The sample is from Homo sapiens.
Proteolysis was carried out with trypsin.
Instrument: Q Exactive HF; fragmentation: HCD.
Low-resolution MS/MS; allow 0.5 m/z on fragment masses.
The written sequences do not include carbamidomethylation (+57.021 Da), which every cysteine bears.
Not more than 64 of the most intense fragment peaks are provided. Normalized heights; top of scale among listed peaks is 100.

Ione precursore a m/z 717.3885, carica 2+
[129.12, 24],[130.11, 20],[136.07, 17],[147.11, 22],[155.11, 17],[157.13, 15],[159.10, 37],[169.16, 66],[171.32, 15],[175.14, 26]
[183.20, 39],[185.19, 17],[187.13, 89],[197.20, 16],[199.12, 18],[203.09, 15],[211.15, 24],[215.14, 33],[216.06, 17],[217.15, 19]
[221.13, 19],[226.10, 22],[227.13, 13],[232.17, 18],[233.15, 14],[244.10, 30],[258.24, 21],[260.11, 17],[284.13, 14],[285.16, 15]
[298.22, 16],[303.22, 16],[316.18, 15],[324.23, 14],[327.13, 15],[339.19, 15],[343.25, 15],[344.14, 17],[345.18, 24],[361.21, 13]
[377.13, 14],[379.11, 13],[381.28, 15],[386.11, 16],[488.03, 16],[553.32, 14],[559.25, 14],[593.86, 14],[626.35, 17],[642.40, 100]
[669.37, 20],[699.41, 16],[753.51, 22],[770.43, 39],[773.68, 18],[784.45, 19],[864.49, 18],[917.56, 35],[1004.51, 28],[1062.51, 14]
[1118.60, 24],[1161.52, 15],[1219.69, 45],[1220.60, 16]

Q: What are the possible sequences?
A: TLTNSFQPSLLGR 99%

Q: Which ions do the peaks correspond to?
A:
| m/z | ion |
|---|---|
| 175.14 | y1+ |
| 232.17 | y2+ |
| 345.18 | y3+ |
| 642.40 | y6+ |
| 770.43 | y7+ |
| 917.56 | y8+ |
| 1004.51 | y9+ |
| 1118.60 | y10+ |
| 1219.69 | y11+ |
| 215.14 | b2+ |
| 316.18 | b3+ |
| 157.13 | y1-H2O+ |
| 327.13 | y3-H2O+ |
| 197.20 | b2-H2O+ |
| 298.22 | b3-H2O+ |
| 187.13 | a2+ |
| 1220.60 | y11+ isotope |

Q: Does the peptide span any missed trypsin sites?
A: It has none.

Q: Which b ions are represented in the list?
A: b2 and b3.